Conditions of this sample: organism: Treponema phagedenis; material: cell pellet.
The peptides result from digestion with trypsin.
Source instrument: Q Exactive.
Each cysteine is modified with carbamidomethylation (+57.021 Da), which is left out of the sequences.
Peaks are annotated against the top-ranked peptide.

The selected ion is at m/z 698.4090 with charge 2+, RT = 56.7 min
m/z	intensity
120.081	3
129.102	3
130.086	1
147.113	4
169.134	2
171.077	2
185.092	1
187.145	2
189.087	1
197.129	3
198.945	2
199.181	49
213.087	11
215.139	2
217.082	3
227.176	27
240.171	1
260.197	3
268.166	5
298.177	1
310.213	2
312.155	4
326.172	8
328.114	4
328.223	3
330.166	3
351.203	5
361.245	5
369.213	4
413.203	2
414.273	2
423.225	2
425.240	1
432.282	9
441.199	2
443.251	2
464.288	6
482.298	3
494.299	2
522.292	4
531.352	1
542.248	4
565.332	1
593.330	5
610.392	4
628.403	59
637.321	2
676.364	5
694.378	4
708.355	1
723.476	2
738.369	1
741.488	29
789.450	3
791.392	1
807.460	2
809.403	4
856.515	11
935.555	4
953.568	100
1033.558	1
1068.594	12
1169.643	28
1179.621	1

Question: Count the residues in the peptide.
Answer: Residues: 13.

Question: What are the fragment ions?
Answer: y9 at 953.568, y6 at 628.403, a2 at 199.181, y7 at 741.488, y11 at 1169.643, b2 at 227.176, y10 at 1068.594, DP internal at 213.087, y8 at 856.515, y4 at 432.282, PDL internal at 326.172, PVA internal at 268.166, PDLPVA internal at 593.330, y3 at 361.245, y9-18 at 935.555, LTD-18 internal at 312.155, PVAT internal at 369.213, DPD internal at 328.114, y1 at 147.113, b5-18 at 522.292, y6-18 at 610.392, PVATL internal at 482.298, PV internal at 197.129, LTD internal at 330.166, b3 at 328.223, TD internal at 217.082, y2 at 260.197, y1-18 at 129.102, LT internal at 215.139, LT-28 internal at 187.145, y7-18 at 723.476, y4-18 at 414.273, PV-28 internal at 169.134, b6-18 at 637.321, DPDL internal at 441.199, b3-18 at 310.213, b4 at 443.251, PDLP internal at 423.225, DP-28 internal at 185.092, b4-18 at 425.240, TD-28 internal at 189.087, y5 at 531.352, y1-17 at 130.086

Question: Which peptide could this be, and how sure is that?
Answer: ILTDPDLPVATLK (prob. 99%)